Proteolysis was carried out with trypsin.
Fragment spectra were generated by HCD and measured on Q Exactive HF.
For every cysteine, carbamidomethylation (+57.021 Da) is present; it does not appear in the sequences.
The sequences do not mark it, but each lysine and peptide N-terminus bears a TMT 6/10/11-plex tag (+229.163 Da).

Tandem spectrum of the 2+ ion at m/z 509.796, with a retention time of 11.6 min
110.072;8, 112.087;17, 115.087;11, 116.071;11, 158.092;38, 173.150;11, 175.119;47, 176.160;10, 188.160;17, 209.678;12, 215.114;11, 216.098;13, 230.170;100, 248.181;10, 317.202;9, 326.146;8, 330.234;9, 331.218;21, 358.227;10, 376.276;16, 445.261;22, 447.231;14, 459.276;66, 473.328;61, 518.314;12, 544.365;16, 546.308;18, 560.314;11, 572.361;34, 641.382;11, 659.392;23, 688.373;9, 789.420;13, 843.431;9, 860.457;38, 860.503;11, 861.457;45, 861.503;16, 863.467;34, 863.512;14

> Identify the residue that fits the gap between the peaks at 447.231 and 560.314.
The peaks are 113.083 apart, matching leucine or isoleucine (L/I) with residue mass 113.084.

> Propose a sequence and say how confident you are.
TQLSQGR - confident

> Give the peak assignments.
imm. R-NH3	112.087
y1-NH3	158.092
y1	175.119
y2-NH3	215.114
intact tag	230.170
b1	331.218
y4	447.231
b2	459.276
a3	544.365
y5	560.314
b3	572.361
b4-H2O	641.382
b4	659.392
y6	688.373

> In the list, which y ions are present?
y1, y4, y5 and y6.

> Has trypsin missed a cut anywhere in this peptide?
No missed cleavages.